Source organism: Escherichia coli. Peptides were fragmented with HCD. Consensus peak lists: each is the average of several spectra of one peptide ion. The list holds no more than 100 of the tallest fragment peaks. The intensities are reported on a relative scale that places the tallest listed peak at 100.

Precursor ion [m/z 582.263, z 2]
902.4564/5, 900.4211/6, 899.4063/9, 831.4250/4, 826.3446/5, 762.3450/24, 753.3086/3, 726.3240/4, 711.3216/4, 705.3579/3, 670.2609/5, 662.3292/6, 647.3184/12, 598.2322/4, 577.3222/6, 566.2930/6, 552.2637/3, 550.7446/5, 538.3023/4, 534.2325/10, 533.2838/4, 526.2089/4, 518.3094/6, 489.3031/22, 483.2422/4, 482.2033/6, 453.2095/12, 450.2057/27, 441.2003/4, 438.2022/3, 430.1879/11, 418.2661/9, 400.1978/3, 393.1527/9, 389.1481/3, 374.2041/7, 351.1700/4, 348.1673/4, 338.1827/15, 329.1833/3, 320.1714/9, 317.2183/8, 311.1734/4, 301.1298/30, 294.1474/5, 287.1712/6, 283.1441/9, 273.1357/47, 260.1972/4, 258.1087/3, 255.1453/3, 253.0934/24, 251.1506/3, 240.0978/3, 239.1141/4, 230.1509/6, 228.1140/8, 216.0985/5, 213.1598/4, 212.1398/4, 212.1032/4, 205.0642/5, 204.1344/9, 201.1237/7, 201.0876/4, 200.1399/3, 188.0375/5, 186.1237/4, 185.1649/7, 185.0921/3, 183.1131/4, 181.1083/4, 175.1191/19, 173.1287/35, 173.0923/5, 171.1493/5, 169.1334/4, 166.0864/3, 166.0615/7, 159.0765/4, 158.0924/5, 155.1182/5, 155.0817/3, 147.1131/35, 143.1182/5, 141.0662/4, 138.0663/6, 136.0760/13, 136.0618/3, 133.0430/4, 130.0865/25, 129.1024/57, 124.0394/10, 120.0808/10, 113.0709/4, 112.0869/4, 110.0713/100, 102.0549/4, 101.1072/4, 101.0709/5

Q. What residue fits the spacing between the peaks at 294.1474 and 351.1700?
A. The distance between the peaks is 57.0226, which fits the residue mass of glycine (G), 57.0215.

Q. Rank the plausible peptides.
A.
* SLHDLC[Carbamidomethyl]SGM[Oxidation]K (very high)

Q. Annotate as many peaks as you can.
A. 101.1072 imm K, 110.0713 imm H, 129.1024 y1-H2O+, 130.0865 y1-NH3+, 133.0430 imm C(cam), 147.1131 y1+, 173.1287 a2+, 183.1131 b2-H2O+, 201.1237 b2+, 230.1509 y2-CH4SO+, 287.1712 y3-CH4SO+, 294.1474 y2+, 320.1714 b3-H2O+, 338.1827 b3+, 351.1700 y3+, 374.2041 y4-CH4SO+, 389.1481 int(DLC[Carbamidomethyl]), 438.2022 y4+, 450.2057 y8-CH4SO++, 453.2095 b4+, 482.2033 y8++, 526.2089 int(HDLC[Carbamidomethyl]), 534.2325 y5-CH4SO+, 538.3023 a5+, 566.2930 b5+, 598.2322 y5+, 647.3184 y6-CH4SO+, 711.3216 y6+, 726.3240 b6+, 762.3450 y7-CH4SO+, 826.3446 y7+, 899.4063 y8-CH4SO+, 900.4211 y8-CH4SO+ isotope

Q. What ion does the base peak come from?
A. mz=110.0713; ion=imm H; description=the immonium ion of histidine

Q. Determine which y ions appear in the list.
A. y1, y2, y3, y4, y5, y6, y7 and y8.

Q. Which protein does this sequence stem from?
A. Phosphoglucosamine mutase (glmM, P31120), residues 358 to 367.

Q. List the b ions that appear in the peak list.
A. b2, b3, b4, b5 and b6.